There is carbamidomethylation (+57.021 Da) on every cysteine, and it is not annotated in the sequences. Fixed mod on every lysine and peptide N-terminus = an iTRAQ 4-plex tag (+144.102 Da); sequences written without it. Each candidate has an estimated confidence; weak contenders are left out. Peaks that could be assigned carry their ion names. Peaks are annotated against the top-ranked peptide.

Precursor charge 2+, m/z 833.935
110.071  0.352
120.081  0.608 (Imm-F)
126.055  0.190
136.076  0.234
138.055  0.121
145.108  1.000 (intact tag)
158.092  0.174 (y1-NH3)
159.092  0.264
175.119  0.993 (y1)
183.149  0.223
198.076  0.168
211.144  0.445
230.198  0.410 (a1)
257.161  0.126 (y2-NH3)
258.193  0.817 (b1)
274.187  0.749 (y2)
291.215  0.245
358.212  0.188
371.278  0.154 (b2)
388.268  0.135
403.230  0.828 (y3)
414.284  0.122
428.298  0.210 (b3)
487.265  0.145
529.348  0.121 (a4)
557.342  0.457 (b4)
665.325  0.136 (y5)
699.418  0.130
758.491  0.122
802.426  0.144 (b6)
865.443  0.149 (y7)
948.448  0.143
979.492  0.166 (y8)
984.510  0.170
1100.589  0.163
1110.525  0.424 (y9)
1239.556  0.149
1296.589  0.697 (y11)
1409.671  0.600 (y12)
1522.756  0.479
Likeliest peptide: LIGEMNSLFDEVR [0.99]
Modifications: only the fixed ones | Theoretical neutral mass: 1665.8518 Da | Share of listed intensity explained: 68% | Cleavages seen: 10 of 12 | Protein's organism: Mus musculus | Observed mass: 1665.855 Da | Stretches of unproven order: S7-L8, F9-D10

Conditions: The sample originates from Mus musculus. Recorded for this sample: material: sperm; itraq mix: Cmtm4 knockout and wild type. The proteins underwent trypsin digestion. The measurements were made on Q Exactive.